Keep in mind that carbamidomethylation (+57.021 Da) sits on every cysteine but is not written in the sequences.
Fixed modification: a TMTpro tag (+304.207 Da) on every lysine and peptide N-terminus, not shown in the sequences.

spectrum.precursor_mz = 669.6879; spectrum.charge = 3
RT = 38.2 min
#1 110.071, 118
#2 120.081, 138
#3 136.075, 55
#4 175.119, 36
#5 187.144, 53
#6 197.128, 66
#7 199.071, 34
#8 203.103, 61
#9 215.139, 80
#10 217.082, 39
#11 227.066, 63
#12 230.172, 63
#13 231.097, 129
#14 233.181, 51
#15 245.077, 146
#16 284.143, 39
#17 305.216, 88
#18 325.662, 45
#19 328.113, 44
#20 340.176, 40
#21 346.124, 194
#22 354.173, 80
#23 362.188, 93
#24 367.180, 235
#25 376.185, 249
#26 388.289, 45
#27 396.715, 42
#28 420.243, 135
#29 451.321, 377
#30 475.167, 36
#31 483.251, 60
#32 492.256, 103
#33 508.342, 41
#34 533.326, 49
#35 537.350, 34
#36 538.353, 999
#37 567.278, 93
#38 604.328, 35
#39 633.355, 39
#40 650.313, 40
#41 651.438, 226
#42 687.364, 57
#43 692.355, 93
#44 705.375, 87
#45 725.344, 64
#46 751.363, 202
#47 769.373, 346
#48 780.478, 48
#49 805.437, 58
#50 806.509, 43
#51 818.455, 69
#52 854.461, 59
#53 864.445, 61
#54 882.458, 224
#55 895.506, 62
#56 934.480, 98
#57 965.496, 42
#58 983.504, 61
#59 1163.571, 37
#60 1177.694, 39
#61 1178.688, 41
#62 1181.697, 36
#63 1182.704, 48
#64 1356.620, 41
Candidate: DM[Oxidation]TTITEDEISK (0.99)
Mods: oxidation on M2
Formula: C72[13C]14H145N15[15N]4O32S
Monoisotopic mass: 2006.0375 Da
Error: +2.2 ppm
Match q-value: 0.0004
Protein's organism: Homo sapiens
Observed mass: 2006.042 Da
Ions assigned:
mz,ion
187.144,int. TI-CO
197.128,int. TI-H2O
203.103,int. TT
215.139,int. TI
217.082,int. ED-CO
227.066,int. ED-H2O
231.097,int. TE
245.077,int. ED
305.216,whole tag
328.113,int. TED-H2O
346.124,int. TED
420.243,b1
451.321,y1
475.167,int. TEDE
538.353,y2
567.278,b2
604.328,b3-CH4SO
650.313,b3-H2O
651.438,y3
705.375,b4-CH4SO
751.363,b4-H2O
769.373,b4
780.478,y4
818.455,b5-CH4SO
854.461,a5
864.445,b5-H2O
882.458,b5
895.506,y5
965.496,b6-H2O
983.504,b6
1163.571,b8-CH4SO
1356.620,b9

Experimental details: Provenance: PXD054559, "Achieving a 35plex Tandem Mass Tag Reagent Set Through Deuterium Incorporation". Organism: Homo sapiens. Sample conditions: material: cells. Proteolysis: trypsin. Tandem mass spectra were obtained by HCD.